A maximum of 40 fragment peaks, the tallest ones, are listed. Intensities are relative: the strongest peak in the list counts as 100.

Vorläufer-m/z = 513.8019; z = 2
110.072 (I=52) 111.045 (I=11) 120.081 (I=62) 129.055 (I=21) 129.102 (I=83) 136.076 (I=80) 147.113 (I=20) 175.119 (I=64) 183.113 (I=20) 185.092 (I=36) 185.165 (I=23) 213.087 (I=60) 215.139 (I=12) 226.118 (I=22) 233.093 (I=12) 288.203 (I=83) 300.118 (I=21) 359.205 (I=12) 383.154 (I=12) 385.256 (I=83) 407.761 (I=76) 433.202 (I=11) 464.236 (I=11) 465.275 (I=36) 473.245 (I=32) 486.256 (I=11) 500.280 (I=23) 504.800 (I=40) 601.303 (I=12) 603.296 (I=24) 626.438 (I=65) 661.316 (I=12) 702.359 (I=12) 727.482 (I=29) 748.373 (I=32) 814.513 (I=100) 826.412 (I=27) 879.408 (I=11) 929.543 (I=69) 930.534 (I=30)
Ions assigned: 175.119 [y1]; 288.203 [y2]; 385.256 [y3]; 626.438 [y5]; 727.482 [y6]; 814.513 [y7]; 407.761 [y7^2]; 929.543 [y8]; 465.275 [y8^2]; 213.087 [b2]; 300.118 [b3]; 383.154 [b4-18]; 185.092 [a2]; 504.800 [p-18^2]; 215.139 [int. TL]
Candidate: PDSTLKPLR (near certain)
Formula: C45H79N13O14
Calculated mass: 1025.5869 Da
Explained intensity: 54%
From protein: Zinc finger protein 423 (ZNF423, Q2M1K9)
Species: Homo sapiens

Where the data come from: The sample analysed here came from Homo sapiens. Precursor fragmentation: HCD.